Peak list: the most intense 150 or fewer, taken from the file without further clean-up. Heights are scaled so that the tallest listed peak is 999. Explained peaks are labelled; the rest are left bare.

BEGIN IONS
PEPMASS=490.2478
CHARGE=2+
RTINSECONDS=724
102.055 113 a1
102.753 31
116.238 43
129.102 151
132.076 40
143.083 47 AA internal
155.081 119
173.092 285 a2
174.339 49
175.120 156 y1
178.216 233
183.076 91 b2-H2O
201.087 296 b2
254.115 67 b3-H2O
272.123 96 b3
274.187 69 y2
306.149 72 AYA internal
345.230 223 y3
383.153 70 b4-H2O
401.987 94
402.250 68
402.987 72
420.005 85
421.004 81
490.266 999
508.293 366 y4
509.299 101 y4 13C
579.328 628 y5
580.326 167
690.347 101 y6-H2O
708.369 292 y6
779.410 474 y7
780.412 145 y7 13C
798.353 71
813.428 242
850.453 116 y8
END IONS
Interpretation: EAAEAYAVR - 99%
Mods: none
Precursor error: +4.1 ppm
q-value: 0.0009
Source protein: Uncharacterized protein (I4F81_005795, A0ACC3BYY1)

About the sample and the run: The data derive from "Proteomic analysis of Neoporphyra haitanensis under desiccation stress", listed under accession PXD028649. Source organism: Pyropia haitanensis. Sample details: material: thalli; treatment: hydrated (control). Protease: trypsin. Acquisition: HCD on Orbitrap Fusion Lumos.